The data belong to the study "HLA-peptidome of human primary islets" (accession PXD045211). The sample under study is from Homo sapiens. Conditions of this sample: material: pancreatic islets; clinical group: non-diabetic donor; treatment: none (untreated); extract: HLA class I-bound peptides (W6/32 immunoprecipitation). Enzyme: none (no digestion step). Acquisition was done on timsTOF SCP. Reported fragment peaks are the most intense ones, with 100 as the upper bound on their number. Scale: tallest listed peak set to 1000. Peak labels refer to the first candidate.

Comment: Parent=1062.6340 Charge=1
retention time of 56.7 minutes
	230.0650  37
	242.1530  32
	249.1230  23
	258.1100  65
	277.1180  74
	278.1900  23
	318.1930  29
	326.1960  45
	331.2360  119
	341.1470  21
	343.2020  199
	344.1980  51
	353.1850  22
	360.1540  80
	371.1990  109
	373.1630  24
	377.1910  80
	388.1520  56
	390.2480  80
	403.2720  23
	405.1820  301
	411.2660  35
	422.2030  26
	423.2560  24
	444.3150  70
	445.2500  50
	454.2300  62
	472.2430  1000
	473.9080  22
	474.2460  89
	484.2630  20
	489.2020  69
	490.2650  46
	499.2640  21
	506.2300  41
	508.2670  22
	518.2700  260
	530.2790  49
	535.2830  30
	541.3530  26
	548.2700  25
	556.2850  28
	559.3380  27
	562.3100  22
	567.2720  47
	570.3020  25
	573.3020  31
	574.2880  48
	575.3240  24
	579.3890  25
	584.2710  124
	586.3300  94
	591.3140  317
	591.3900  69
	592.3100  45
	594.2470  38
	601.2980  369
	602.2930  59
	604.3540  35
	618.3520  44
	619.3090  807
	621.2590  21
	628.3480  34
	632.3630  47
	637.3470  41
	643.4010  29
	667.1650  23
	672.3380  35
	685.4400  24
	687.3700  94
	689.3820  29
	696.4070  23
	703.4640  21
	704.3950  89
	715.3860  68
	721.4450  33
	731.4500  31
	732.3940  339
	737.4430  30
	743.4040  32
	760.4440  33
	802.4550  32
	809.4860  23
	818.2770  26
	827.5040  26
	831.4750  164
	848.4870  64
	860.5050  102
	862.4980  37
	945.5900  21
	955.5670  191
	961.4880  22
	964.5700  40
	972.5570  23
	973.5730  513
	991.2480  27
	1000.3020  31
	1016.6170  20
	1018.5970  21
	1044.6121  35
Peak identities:
- y3 +KLA, 331.2360
- y4 +L, 444.3150
- y5 +F, 591.3900
- y7 +QE, 848.4870
- b3 +TLQ, 343.2020
- b4 +E, 472.2430
- b5 +F, 619.3090
- b6 +L, 732.3940
- b7 +K, 860.5050
- b8 +L, 973.5730
- y7-NH3, 831.4750
- b4-H2O, 454.2300
- b5-H2O, 601.2980
- b5-NH3, 602.2930
- b8-H2O, 955.5670
- a5, 591.3140
- a6, 704.3950
- a8, 945.5900
- prec-H2O, 1044.6121
- int(LQ), 242.1530
- int(EF-CO), 249.1230
- int(QE), 258.1100
- int(EF), 277.1180
- int(LQE-H2O), 353.1850
- int(LQE), 371.1990
- int(QEF), 405.1820
- int(LQEF), 518.2700
- a5 iso1, 592.3100
Candidate sequences: {"TLQEFLKLA": "99%"}
Molecular formula: C50H83N11O14
Calculated mass: 1061.6121 Da
Precursor error: +13.8 ppm
Cleavages seen: 7 of 8
Organism: Homo sapiens
Order not fixed by the main ion series: T1-L2